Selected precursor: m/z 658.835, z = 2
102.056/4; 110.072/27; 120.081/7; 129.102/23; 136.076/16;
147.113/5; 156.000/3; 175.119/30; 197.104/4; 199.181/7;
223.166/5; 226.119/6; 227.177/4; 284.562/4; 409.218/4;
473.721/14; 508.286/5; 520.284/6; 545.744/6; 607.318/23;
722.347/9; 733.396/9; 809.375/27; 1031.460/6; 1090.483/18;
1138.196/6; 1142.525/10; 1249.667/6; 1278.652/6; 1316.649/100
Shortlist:
1. IIGSHSDSPTFR: 99%
Elemental formula: C57H89N17O19; Explained intensity: 73%; Cleavages seen: 7 of 11; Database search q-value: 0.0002; Source protein: M18 family aminopeptidase (TPE_0818, S6A870); Protein positions: 78-89; Precursor neutral mass: 1315.655 Da
Assigned peaks: 175.119 -> y1 | 520.284 -> y4 | 607.318 -> y5 | 722.347 -> y6 | 809.375 -> y7 | 473.721 -> y8++ | 1090.483 -> y10 | 545.744 -> y10++ | 227.177 -> b2 | 508.286 -> b5 | 1142.525 -> b11 | 199.181 -> a2 | 1316.649 -> parent | 110.072 -> H immonium | 120.081 -> F immonium

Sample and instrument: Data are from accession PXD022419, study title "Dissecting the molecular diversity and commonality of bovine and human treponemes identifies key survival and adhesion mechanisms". Conditions of this sample: organism: Treponema pedis; material: cell pellet. The proteins had been digested by trypsin. The instrument was Q Exactive.